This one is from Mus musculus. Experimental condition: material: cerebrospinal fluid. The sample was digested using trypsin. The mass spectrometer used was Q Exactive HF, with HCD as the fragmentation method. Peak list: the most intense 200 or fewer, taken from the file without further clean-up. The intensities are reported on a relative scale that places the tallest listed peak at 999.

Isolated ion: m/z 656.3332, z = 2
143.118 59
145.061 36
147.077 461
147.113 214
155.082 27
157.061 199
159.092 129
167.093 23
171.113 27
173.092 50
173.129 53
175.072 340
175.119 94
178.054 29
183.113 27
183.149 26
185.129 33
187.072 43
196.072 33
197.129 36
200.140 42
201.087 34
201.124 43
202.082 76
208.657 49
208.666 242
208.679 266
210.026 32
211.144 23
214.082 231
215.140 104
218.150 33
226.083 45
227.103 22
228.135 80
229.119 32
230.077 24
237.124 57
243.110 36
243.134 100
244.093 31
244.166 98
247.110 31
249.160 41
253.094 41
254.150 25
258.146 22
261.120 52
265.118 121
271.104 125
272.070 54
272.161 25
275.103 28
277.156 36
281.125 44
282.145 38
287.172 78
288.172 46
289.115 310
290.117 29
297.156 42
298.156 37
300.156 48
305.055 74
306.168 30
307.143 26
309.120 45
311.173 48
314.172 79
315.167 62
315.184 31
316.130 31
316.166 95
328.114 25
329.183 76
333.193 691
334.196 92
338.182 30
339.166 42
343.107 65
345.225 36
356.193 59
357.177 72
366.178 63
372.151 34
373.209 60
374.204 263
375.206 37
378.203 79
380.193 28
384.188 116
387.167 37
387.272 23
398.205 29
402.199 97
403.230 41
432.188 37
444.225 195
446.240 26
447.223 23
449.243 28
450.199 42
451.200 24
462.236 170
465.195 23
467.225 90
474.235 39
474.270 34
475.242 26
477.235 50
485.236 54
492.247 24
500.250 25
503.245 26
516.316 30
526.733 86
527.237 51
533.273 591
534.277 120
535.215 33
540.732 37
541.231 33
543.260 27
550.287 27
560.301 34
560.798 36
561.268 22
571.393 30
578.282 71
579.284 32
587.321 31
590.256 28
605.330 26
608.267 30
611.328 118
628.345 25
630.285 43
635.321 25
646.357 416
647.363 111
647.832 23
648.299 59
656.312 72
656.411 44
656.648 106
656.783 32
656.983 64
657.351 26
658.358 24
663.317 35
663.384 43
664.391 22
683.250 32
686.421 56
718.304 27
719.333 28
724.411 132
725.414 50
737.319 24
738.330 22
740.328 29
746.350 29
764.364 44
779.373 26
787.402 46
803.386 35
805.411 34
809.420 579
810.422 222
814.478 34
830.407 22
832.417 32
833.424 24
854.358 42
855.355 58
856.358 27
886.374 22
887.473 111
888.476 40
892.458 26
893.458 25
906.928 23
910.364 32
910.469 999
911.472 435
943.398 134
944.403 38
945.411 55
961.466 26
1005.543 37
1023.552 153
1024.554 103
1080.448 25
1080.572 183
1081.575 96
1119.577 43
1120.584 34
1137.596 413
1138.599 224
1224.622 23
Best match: SSGGLTYIAEWK
Confidence: firm
Alternative assignments: nothing close
Elemental formula: C60H90N14O19
Precursor error: +0.9 ppm
Share of listed intensity explained: 65%
Backbone bonds with an ion: 11 of 11
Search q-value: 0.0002
Precursor neutral mass: 1310.652 Da
Order taken from the database: none
Peaks accounted for: {"910.469": "y(7)", "333.193": "y(2)", "533.273": "y(4)", "809.420": "y(6)", "147.077": "a(2)", "911.472": "y(7) isotope", "646.357": "y(5)", "1137.596": "y(10)", "175.072": "b(2)", "289.115": "b(4)", "374.204": "a(5)", "214.082": "b(3)-H2O", "1138.599": "y(10) isotope", "810.422": "y(6) isotope", "147.113": "y(1)", "157.061": "b(2)-H2O", "444.225": "y(3)-H2O", "1080.572": "y(9)", "462.236": "y(3)", "1023.552": "y(8)", "159.092": "Imm-W", "271.104": "b(4)-H2O", "265.118": "int. TY", "534.277": "y(4) isotope", "384.188": "b(5)-H2O", "647.363": "y(5) isotope", "215.140": "int. LT", "1024.554": "y(8) isotope", "402.199": "b(5)", "1081.575": "y(9) isotope", "316.166": "y(2)-NH3", "334.196": "y(2) isotope", "228.135": "int. GGL", "378.203": "int. LTY", "314.172": "int. IAE", "329.183": "int. GGLT", "202.082": "int. SGG", "315.167": "int. SGGL", "648.299": "b(7)-H2O", "143.118": "int. GL-CO", "237.124": "int. TY-CO", "485.236": "b(6)-H2O", "261.120": "a(4)", "173.092": "int. AE-CO", "477.235": "int. YIAE", "1119.577": "y(10)-H2O", "249.160": "int. YI-CO", "375.206": "a(5) isotope", "1005.543": "y(8)-H2O", "387.167": "int. AEW", "560.798": "y(10)-H2O^2+ isotope", "145.061": "int. SG", "277.156": "int. YI", "197.129": "int. LT-H2O", "1120.584": "y(10)-H2O isotope", "560.301": "y(10)-H2O^2+", "201.087": "int. AE", "185.129": "int. IA", "832.417": "b(9)-H2O", "316.130": "int. EW", "315.184": "y(2)-H2O", "247.110": "int. TY-H2O", "290.117": "b(4) isotope", "449.243": "int. TYIA", "171.113": "int. GL", "503.245": "b(6)", "892.458": "y(7)-H2O", "961.466": "b(10)-H2O", "628.345": "y(5)-H2O", "893.458": "y(7)-H2O isotope", "272.161": "int. GLT", "500.250": "int. IAEW", "254.150": "int. GLT-H2O", "833.424": "b(9)-H2O isotope", "447.223": "y(7)-NH3^2+", "1224.622": "y(11)"}